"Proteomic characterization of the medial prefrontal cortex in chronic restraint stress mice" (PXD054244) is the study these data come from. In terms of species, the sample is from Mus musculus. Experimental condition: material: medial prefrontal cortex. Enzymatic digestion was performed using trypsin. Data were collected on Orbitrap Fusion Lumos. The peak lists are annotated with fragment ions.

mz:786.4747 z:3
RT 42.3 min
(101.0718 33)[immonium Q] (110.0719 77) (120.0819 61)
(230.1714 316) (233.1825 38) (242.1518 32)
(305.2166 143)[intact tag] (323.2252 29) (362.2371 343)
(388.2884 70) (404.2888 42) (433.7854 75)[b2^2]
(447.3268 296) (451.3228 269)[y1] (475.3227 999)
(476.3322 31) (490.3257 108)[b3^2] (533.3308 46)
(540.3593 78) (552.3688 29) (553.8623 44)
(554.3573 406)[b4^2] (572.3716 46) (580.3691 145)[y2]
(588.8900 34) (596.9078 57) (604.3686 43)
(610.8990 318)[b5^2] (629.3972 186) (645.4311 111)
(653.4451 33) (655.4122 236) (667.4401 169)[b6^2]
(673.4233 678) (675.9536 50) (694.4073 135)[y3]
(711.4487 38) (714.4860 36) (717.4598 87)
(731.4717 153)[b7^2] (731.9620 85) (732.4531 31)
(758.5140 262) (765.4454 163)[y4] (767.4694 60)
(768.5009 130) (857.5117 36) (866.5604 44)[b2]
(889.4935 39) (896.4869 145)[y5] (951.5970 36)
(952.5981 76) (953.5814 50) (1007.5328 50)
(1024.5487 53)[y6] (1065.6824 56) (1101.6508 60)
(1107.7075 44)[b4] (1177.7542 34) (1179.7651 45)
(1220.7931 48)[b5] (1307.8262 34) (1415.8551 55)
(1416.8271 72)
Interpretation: [TMTpro]-K[TMTpro]EIQLLQMANEK[TMTpro], probability 0.99
PTMs: a TMTpro tag on the N-terminus, a TMTpro tag on K1 and a TMTpro tag on K12 | Elemental formula: C86[13C]21H184N20[15N]6O29S | Calculated mass: 2356.3970 Da | Matched intensity: 31% | Precursor neutral mass: 2356.402 Da | Order not shown by the fragments: K1-E2